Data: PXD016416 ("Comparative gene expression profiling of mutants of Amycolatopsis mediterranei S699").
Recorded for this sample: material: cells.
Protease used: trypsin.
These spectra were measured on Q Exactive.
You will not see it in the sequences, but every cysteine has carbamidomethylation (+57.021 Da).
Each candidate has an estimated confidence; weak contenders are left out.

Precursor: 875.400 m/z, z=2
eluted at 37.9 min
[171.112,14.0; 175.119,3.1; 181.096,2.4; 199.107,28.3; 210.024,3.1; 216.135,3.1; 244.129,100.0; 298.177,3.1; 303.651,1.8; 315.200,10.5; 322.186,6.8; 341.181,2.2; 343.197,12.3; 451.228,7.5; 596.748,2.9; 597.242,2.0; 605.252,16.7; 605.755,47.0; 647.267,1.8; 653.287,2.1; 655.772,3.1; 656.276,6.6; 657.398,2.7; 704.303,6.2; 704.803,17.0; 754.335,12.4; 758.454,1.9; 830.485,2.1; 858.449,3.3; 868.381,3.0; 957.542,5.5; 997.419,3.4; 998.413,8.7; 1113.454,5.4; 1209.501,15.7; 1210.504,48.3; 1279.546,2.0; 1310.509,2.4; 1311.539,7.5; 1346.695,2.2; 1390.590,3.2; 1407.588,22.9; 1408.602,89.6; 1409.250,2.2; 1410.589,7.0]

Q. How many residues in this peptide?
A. It contains 16 residues.

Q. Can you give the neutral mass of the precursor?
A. M = (m/z − 1.00728) × 2 = 1748.785 Da.

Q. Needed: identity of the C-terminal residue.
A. R, arginine.

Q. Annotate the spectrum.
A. 175.119 y1 +R, 322.186 y2 +F, 451.228 y3 +E, 653.287 y5 +SD, 754.335 y6 +T, 868.381 y7 +N, 997.419 y8 +E, 1209.501 y10 +PD, 605.252 y10++, 655.772 y11++ +T, 1407.588 y12 +P, 704.303 y12++, 244.129 b3 +SGV, 343.197 b4 +V, 647.267 y11-NH3++, 1410.589 b14-H2O, 216.135 a3, 315.200 a4, 171.112 internal PT-CO, 181.096 internal PT-H2O, 199.107 internal PT, 298.177 internal VPT

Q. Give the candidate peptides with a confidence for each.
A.
#1 SGVVPTPDENTSDEFR: almost certain, 99%

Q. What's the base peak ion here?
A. It is b3 at m/z 244.129: the first 3 residues (SGV), charge 1+.

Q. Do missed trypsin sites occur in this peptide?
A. It has none.